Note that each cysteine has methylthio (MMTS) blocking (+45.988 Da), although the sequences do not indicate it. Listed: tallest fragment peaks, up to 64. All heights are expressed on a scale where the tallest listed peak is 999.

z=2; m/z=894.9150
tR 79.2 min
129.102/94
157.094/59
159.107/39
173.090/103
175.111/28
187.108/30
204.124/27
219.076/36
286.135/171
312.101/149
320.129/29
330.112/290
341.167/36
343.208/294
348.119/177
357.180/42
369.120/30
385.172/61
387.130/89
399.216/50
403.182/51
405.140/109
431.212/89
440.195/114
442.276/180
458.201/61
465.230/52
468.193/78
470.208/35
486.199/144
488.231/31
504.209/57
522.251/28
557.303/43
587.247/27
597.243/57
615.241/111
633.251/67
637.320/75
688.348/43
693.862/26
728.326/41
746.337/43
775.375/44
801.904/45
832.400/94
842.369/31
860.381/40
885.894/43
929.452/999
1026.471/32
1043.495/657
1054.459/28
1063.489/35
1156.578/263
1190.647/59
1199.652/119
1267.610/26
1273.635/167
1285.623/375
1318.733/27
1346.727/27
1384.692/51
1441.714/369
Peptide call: EW[Dioxidation]GVEINPGSMDVPAR
Confidence: highly likely
Chemical formula: C76H117N21O27S
Calculated monoisotopic mass: 1787.8148 Da
Mass error: +0.3 ppm
Matched intensity: 70%
Bond coverage: 12 of 15
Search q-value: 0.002
Precursor neutral mass: 1787.815 Da
Order not shown by the fragments: E1-W2, P14-R16
Assigned peaks:
129.102/94 ?
157.094/59 ?
159.107/39 ?
173.090/103 ?
175.111/28 ?
187.108/30 ?
204.124/27 ?
219.076/36 ?
286.135/171 ?
312.101/149 ?
320.129/29 ?
330.112/290 b2-H2O
341.167/36 ?
343.208/294 y3
348.119/177 b2
357.180/42 int. EIN
369.120/30 ?
385.172/61 ?
387.130/89 b3-H2O
399.216/50 ?
403.182/51 ?
405.140/109 b3
431.212/89 ?
440.195/114 ?
442.276/180 y4
458.201/61 ?
465.230/52 y9^2
468.193/78 ?
470.208/35 ?
486.199/144 b4-H2O
488.231/31 ?
504.209/57 b4
522.251/28 y10^2
557.303/43 y5
587.247/27 int. PGSMDV
597.243/57 ?
615.241/111 b5-H2O
633.251/67 b5
637.320/75 ?
688.348/43 y6
693.862/26 ?
728.326/41 b6-H2O
746.337/43 b6
775.375/44 y7
801.904/45 ?
832.400/94 y8
842.369/31 b7-H2O
860.381/40 b7
885.894/43 ?
929.452/999 y9
1026.471/32 y10-NH3
1043.495/657 y10
1054.459/28 ?
1063.489/35 ?
1156.578/263 y11
1190.647/59 ?
1199.652/119 ?
1267.610/26 y12-H2O
1273.635/167 ?
1285.623/375 y12
1318.733/27 ?
1346.727/27 ?
1384.692/51 y13
1441.714/369 y14

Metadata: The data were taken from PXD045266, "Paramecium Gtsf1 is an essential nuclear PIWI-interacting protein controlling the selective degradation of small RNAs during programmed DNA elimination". The sample is from Paramecium triaurelia. Recorded for this sample: strain: 51; material: whole cells; time: about 1.5 h before onset of autogamy; extract: anti-FLAG immunoprecipitation. Proteolytic enzyme: trypsin. Source instrument: LTQ Orbitrap Elite.